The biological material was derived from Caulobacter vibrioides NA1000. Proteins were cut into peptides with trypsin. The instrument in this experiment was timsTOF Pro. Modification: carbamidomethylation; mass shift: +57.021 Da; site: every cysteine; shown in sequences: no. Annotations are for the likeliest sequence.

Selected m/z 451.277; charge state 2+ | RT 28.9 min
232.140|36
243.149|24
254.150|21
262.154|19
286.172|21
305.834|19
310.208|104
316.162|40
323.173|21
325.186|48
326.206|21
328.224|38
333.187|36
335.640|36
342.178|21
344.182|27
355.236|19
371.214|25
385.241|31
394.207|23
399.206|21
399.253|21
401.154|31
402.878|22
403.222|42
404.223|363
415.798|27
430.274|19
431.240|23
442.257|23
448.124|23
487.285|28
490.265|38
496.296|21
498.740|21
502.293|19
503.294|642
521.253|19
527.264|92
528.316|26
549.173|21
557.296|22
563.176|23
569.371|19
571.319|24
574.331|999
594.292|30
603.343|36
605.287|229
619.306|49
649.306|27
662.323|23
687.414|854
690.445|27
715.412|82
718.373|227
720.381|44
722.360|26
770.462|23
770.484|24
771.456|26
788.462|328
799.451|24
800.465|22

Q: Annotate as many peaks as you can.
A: 232.140 = y2 +GR, 333.187 = y3 +T, 404.223 = y4 +A, 503.294 = y5 +V, 574.331 = y6 +A, 687.414 = y7 +L, 788.462 = y8 +T, 328.224 = b3 +LTL, 569.371 = b6 +AVA, 316.162 = y3-NH3, 243.149 = y5-H2O(2+), 310.208 = b3-H2O, 355.236 = int(LAVA), 385.241 = int(TLAV)

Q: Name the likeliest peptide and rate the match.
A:
- LTLAVATGR, confident, 99%

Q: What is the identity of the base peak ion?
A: At m/z 574.331: y6, corresponding to the last 6 residues (AVATGR), charge 1+.